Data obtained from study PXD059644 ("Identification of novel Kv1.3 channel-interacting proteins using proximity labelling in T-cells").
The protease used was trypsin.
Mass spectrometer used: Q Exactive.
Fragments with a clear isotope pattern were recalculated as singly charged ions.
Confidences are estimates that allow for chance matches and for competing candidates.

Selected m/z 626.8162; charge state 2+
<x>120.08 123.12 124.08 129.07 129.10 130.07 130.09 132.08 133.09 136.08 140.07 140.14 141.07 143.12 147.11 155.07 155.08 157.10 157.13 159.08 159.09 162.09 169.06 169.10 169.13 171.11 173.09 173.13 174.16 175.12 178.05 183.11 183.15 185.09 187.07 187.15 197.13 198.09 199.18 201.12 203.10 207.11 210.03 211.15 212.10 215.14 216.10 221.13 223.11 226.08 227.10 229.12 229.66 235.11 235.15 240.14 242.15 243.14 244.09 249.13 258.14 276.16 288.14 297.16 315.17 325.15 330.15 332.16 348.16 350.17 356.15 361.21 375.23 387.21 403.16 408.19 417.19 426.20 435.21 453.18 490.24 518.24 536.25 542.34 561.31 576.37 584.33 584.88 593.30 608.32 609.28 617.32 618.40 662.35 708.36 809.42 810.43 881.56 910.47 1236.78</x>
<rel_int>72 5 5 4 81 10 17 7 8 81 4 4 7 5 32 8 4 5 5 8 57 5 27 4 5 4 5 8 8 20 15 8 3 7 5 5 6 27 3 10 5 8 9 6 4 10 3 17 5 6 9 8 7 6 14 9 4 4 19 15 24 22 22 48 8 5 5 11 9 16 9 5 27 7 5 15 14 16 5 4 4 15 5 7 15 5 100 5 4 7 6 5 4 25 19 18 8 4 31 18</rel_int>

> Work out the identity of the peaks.
147.11: y1+ +K; 276.16: y2+ +E; 375.23: y3+ +V; 561.31: y4+ +W; 662.35: y5+ +T; 809.42: y6+ +F; 910.47: y7+ +T; 187.07: b2+ +EG; 244.09: b3+ +G; 129.10: y1-H2O+; 130.09: y1-NH3+; 258.14: y2-H2O+; 169.06: b2-H2O+; 226.08: b3-H2O+; 325.15: b4-H2O+; 426.20: b5-H2O+; 159.08: a2+; 216.10: a3+; 315.17: internal GGVT; 332.16: internal TFT-H2O; 350.17: internal TFT; 387.21: internal TWV; 435.21: internal FTW; 536.25: internal TFTW; 120.08: F immonium; 159.09: W immonium

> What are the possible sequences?
EGGVTFTWVEK - confident

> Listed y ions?
y1, y2, y3, y4, y5, y6 and y7.